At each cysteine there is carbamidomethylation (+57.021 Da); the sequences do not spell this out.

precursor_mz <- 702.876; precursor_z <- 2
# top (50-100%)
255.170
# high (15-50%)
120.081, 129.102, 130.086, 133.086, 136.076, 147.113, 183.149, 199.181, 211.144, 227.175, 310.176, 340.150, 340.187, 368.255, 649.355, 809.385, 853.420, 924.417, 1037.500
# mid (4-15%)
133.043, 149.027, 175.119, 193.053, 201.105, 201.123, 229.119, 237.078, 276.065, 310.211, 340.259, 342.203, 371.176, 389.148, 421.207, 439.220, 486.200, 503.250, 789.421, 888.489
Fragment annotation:
147.113  y1+
310.176  y2+
439.220  y3+
649.355  y5+
809.385  y6+
924.417  y7+
1037.500  y8+
255.170  b2+
368.255  b3+
129.102  y1-H2O+
130.086  y1-NH3+
421.207  y3-H2O+
227.175  a2+
340.259  a3+
183.149  internal PL-CO
201.123  internal LD-CO
211.144  internal PL
229.119  internal LD
276.065  internal DC
340.187  internal PLE
342.203  internal LLD
371.176  internal CPL
389.148  internal LDC
486.200  internal LDCP
503.250  internal PLEY
133.043  imm(C(cam))
136.076  imm(Y)
Putative peptide: [Formyl]-IILLDCPLEYK, very likely
Cleavages seen: 8 of 10
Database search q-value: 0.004
Organism: Spodoptera frugiperda
Order not shown by the fragments: I1-I2, P7-L8

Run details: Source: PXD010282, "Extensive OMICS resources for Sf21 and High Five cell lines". Species listed for the study: Spodoptera frugiperda and Trichoplusia ni. The sample: strain: Sf21; material: cells; extract: tryptic peptides, high pH reversed-phase prefractionated; method: MaxQuant Andromeda peak list, HCD FTMS. Proteolysis was carried out with trypsin. These are deconvoluted peaks, so an ion of higher charge, the precursor included, can appear at its 1+ m/z.